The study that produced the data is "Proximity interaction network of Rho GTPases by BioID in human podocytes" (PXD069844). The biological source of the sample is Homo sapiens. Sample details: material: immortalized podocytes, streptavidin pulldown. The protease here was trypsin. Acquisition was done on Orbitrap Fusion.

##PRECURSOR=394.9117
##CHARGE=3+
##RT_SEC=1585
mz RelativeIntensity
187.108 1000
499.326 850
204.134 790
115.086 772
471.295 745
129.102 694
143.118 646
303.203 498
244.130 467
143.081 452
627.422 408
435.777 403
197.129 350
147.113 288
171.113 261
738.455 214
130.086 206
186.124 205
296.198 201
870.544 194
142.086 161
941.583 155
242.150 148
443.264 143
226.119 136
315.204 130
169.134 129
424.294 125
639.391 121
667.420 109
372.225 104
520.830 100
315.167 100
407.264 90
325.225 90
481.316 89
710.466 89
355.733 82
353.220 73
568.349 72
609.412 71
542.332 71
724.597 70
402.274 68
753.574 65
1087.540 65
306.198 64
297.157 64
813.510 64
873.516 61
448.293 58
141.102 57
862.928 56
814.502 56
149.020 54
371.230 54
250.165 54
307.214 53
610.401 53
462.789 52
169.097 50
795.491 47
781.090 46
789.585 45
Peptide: AAVAGK(+58.01)KPVVGK (more likely than not)
Labelled peaks: 187.108 y2-NH3, 499.326 y5, 204.134 y2, 115.086 a2, 471.295 y9++, 129.102 y1-H2O, 143.118 internal-AV-CO, 303.203 y3, 244.130 internal-GK(+58.01), 143.081 b2, 627.422 y6, 435.777 y8++, 197.129 internal-PV, 147.113 y1, 171.113 internal-AV, 130.086 y1-NH3, 186.124 y2-H2O, 296.198 internal-PVV, 870.544 y8, 941.583 y9, 242.150 b3, 443.264 internal-AGK(+58.01)K, 315.204 internal-K(+58.01)K, 169.134 internal-PV-CO, 424.294 internal-KPVV, 372.225 internal-GK(+58.01)K, 520.830 y10++, 315.167 internal-AGK(+58.01), 407.264 y7++, 325.225 internal-KPV, 353.220 internal-PVVG, 402.274 y4, 813.510 y7, 250.165 y5++, 610.401 y6-NH3